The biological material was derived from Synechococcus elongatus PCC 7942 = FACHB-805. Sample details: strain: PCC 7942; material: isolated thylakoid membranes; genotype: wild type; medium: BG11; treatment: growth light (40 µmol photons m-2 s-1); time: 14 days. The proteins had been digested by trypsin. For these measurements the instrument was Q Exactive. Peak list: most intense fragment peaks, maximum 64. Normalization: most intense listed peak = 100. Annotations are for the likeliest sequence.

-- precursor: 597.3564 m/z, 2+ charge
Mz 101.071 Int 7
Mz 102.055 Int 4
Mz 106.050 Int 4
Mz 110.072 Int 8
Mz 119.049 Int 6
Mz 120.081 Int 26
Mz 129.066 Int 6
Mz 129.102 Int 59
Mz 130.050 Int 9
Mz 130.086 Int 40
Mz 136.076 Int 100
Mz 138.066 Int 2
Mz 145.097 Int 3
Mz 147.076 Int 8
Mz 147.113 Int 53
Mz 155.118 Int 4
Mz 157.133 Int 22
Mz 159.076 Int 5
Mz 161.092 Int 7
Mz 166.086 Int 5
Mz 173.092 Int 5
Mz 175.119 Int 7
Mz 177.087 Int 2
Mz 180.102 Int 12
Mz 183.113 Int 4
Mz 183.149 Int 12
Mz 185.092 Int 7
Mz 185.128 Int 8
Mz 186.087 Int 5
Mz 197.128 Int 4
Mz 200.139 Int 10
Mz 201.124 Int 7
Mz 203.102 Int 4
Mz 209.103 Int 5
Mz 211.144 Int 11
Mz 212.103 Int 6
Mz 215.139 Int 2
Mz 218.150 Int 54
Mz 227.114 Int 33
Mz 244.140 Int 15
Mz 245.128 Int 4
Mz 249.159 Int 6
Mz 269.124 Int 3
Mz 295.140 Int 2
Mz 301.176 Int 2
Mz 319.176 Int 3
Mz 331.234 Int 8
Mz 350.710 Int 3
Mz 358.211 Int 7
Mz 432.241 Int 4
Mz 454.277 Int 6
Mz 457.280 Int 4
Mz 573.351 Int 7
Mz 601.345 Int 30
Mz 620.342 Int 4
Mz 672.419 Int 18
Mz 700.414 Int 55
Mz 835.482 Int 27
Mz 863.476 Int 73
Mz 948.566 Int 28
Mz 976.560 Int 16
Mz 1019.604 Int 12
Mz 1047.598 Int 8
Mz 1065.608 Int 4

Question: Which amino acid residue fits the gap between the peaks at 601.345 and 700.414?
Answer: Subtraction gives 99.069, which matches the residue mass of valine (V) (99.068).

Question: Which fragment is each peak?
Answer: 147.113 (y1) | 218.150 (y2) | 331.234 (y3) | 244.140 (b2) | 454.277 (b4) | 601.345 (b5) | 301.176 (b5++) | 700.414 (b6) | 350.710 (b6++) | 863.476 (b7) | 432.241 (b7++) | 976.560 (b8) | 1047.598 (b9) | 129.102 (y1-H2O) | 130.086 (y1-NH3) | 200.139 (y2-H2O) | 201.124 (y2-NH3) | 227.114 (b2-NH3) | 573.351 (a5) | 672.419 (a6) | 835.482 (a7) | 948.566 (a8) | 1019.604 (a9) | 157.133 (int(IA-CO)) | 183.149 (int(PL-CO)) | 185.128 (int(IA)) | 211.144 (int(PL)) | 358.211 (int(PLF)) | 457.280 (int(PLFV)) | 620.342 (int(PLFVY)) | 120.081 (imm F) | 136.076 (imm Y)

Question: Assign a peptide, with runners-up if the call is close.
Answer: {"SRPLFVYIAK": 0.99}

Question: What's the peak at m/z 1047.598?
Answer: That's b9 at m/z 1047.598, in other words the first 9 residues (SRPLFVYIA), charge 1+.

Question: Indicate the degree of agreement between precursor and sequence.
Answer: m/z calculated: 597.3557. Resulting error: +1.2 ppm.

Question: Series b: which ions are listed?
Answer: b2, b4, b5, b6, b7, b8 and b9.